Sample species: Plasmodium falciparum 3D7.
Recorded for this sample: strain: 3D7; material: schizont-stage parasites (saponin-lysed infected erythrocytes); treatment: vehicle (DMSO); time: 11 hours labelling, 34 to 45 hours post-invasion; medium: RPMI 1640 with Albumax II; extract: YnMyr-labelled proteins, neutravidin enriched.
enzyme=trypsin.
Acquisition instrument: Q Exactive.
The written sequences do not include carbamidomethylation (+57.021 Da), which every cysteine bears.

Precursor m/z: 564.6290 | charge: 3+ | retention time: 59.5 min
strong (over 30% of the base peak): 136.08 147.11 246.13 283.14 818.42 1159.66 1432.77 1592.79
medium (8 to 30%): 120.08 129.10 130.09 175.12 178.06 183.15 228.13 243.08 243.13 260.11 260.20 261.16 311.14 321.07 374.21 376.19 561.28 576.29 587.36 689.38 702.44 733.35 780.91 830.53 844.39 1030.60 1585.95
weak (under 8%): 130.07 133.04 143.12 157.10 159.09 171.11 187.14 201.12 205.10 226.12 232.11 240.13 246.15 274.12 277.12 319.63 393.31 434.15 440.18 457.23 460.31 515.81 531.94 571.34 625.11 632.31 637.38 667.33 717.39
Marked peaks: 147.11 = y1, 260.20 = y2, 187.14 = y3++, 460.31 = y4, 702.44 = y6, 830.53 = y7, 1030.60 = y9, 515.81 = y9++, 1159.66 = y10, 1432.77 = y12, 1592.79 = y13, 260.11 = b2, 129.10 = y1-H2O, 130.09 = y1-NH3, 571.34 = y5-H2O, 232.11 = a2, 434.15 = CCI internal, 133.04 = immonium C(cam)
Top hit: VCCIEAEKLESLIK - near certain
Chemical formula: C72H126N18O24S2 | Calculated monoisotopic mass: 1690.8634 Da | Observed mass: 1690.865 Da | Residues whose order the peaks leave open: C3-I4, A6-E7, L9-E10